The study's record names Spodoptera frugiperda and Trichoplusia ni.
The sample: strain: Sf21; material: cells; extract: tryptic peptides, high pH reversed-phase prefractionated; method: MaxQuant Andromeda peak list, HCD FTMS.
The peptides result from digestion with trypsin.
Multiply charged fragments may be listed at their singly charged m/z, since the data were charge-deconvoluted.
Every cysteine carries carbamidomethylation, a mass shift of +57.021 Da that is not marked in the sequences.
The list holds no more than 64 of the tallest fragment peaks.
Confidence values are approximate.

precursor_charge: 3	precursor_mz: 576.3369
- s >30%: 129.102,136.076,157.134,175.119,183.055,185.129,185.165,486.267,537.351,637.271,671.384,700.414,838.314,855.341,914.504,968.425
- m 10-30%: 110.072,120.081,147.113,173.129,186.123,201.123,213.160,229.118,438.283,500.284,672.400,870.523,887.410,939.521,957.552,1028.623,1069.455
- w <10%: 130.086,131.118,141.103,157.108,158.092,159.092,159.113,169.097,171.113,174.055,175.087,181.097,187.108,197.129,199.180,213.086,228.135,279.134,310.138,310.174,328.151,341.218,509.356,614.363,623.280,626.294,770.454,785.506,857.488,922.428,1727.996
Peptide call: RPAIVYIGSVGKPVDR
Confidence in the match: firm, 99%
Formula: C78H131N23O21; Matched intensity: 32%; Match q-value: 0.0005; Measured neutral mass: 1725.989 Da; Order not fixed by the main ion series: R1-I4, P13-D15
Ions assigned:
  136.076 Y immonium
  157.108 y1-H2O
  158.092 y1-NH3
  175.119 y1
  438.283 b4
  486.267 y4
  509.356 a5
  537.351 b5
  614.363 y5
  671.384 y6
  700.414 b6
  770.454 y7
  857.488 y8
  870.523 b8
  914.504 y9
  957.552 b9